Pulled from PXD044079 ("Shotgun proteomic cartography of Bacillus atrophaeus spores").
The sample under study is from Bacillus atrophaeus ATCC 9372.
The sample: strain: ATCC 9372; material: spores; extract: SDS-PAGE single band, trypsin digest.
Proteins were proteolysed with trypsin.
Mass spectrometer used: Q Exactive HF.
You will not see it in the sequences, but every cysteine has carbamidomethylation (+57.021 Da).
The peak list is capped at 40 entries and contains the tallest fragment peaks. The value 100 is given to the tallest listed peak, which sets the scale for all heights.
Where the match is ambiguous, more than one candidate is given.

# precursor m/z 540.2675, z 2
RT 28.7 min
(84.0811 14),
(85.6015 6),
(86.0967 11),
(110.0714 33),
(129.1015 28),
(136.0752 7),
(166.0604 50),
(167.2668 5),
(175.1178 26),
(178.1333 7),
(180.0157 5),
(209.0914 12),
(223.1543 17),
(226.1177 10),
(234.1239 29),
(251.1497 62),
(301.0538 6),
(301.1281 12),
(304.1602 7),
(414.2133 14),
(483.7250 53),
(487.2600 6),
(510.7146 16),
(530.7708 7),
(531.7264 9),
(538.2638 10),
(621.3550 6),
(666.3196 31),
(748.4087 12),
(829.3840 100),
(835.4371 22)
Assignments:
  175.1178 y1 +R
  304.1602 y2 +E
  538.2638 y4 +AY
  666.3196 y5 +Q
  829.3840 y6 +Y
  483.7250 y7^2 +H
  251.1497 b2 +IH
  414.2133 b3 +Y
  223.1543 a2
  301.1281 internal HY
  86.0967 Imm-L/I
  110.0714 Imm-H
  136.0752 Imm-Y
Rank 1: IHYQAYER
Confidence: very high
PTMs: none
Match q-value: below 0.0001
Source protein: DNA gyrase subunit B (gyrB, A0ABN3ZGD7)
Species: Bacillus atrophaeus
Observed mass: 1078.520 Da